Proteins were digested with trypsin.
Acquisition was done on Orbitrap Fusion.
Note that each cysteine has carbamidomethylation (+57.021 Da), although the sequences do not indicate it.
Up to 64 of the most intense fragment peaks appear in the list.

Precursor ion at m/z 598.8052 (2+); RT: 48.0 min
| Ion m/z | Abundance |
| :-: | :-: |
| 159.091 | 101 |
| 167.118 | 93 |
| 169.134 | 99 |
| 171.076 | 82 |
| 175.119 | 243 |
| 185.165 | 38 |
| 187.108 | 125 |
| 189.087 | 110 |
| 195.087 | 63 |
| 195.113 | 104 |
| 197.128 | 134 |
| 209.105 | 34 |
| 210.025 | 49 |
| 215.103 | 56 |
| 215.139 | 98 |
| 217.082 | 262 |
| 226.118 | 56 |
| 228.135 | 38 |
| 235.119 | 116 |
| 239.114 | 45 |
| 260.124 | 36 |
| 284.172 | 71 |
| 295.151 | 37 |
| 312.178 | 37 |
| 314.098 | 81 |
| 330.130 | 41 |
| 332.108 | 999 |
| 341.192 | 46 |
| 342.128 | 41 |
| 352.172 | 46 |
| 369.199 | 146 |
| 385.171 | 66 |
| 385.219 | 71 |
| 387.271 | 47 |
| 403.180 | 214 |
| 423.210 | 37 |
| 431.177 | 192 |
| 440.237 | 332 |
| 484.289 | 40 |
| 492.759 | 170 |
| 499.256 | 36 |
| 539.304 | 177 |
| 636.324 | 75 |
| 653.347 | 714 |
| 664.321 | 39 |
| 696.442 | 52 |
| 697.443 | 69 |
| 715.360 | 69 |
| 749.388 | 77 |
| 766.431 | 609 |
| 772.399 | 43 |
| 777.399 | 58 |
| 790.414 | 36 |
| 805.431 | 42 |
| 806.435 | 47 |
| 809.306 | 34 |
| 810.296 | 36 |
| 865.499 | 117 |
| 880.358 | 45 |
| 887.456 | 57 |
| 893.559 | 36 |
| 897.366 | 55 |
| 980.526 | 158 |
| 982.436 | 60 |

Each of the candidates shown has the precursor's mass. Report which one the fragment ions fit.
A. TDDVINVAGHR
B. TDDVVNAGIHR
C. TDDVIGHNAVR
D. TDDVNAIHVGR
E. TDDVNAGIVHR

Choose A, TDDVINVAGHR.

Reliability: very high, 99%
Peaks accounted for:
ion	m/z
y1	175.119
y2	312.178
y3	369.199
y4	440.237
y5	539.304
y6	653.347
y7	766.431
y8	865.499
y9	980.526
b2	217.082
b3	332.108
b4	431.177
y2-NH3	295.151
y3-NH3	352.172
y4-NH3	423.210
y6-NH3	636.324
b3-H2O	314.098
a2	189.087
a4	403.180
DV-CO internal	187.108
GH internal	195.087
DV internal	215.103
IN internal	228.135
DDV internal	330.130